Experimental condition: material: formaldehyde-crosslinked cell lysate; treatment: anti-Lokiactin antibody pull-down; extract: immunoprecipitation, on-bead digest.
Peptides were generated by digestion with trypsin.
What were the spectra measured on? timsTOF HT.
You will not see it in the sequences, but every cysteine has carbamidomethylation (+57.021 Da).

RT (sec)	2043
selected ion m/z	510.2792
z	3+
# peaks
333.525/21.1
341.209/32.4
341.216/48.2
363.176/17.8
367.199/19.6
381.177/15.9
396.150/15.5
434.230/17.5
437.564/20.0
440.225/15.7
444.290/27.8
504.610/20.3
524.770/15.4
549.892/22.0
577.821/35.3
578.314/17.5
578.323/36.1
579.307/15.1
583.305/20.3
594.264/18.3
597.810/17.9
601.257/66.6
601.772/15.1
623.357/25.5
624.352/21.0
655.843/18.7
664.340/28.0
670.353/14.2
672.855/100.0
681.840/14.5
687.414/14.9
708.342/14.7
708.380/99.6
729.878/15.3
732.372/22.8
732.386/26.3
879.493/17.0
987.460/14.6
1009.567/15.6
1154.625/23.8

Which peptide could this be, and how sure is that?
LAW[Trp->Kynurenin]FQQKPGQPPK (0.90)

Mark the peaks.
y3 (341.216) | parent-NH3^3 (504.610) | y10^2 (577.821) | y10^2+i (578.323) | int W[Trp->Kynurenin]FQQ (594.264) | y6 (623.357) | y11-NH3^2 (664.340) | y11^2 (672.855) | y12^2 (708.380) | y8 (879.493) | y10 (1154.625)

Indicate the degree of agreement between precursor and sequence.
Using the theoretical m/z of 510.2805, one obtains an error of -2.6 ppm.

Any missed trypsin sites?
Zero missed sites.